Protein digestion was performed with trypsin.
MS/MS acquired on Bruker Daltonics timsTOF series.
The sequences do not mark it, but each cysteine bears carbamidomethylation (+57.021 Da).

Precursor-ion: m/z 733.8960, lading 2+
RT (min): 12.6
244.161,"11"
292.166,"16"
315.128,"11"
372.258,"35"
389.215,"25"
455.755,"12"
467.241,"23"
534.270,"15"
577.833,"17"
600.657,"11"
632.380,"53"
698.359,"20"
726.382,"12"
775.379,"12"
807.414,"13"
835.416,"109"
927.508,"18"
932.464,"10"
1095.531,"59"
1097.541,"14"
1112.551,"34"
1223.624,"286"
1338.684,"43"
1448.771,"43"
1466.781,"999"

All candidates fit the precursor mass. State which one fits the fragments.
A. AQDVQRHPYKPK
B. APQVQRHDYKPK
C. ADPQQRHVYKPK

A - AQDVQRHPYKPK.

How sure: almost certain
Annotated peaks: y2 244.161, b3 315.128, y3 372.258, internal-PYK 389.215, y5 632.380, b6 698.359, a7 807.414, b7 835.416, b8 932.464, b9 1095.531, b10 1223.624, prec 1466.781